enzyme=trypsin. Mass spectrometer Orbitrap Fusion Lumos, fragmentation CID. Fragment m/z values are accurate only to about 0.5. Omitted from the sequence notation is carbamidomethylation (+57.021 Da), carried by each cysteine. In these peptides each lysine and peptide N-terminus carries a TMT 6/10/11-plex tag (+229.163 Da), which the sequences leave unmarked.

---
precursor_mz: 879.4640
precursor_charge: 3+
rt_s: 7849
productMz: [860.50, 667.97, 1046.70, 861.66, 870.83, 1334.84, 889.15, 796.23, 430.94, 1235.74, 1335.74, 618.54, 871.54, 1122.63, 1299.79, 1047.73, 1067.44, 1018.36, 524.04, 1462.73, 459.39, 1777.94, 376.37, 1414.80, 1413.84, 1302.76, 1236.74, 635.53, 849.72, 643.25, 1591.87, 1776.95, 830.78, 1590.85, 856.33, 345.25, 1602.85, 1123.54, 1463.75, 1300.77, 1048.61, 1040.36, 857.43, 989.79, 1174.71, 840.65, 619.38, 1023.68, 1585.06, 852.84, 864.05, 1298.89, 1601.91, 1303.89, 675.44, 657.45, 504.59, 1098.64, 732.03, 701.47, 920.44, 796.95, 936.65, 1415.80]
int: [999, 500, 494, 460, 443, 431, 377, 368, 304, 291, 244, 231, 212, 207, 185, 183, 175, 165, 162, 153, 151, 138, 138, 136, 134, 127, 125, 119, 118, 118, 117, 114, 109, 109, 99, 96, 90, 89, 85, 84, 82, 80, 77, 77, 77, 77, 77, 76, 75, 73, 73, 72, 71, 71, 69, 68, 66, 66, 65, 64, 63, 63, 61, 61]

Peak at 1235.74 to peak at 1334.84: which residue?
Peak-to-peak difference 99.10; matches valine (V), residue mass 99.07.

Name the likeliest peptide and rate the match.
1. ITFTDEGELVQQWPQMQK, secure, 99%

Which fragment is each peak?
860.50 [y5]; 667.97 [b10^2]; 1046.70 [y6]; 861.66 [y5 M+1]; 1334.84 [b10]; 889.15 [b13^2]; 796.23 [b12^2]; 430.94 [y5^2]; 1235.74 [b9]; 1335.74 [b10 M+1]; 618.54 [b9^2]; 1122.63 [b8]; 1047.73 [y6 M+1]; 1067.44 [b16^2]; 524.04 [y6^2]; 1462.73 [b11]; 1777.94 [b13 M+1]; 376.37 [y1]; 1302.76 [y8]; 1236.74 [b9 M+1]; 635.53 [y3]; 1591.87 [b12 M+1]; 1776.95 [b13]; 1590.85 [b12]; 1123.54 [b8 M+1]; 1463.75 [b11 M+1]; 1174.71 [y7]; 1023.68 [y15^2]; 1303.89 [y8 M+1]; 504.59 [y2]; 732.03 [b11^2]; 701.47 [y9^2]; 936.65 [b6]

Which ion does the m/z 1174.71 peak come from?
mz=1174.71; ion=y7; description=the last 7 residues (QWPQMQK), charge 1+

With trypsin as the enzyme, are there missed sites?
No missed sites.

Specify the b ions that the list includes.
b6, b8, b9, b10, b11, b12, b13 and b16.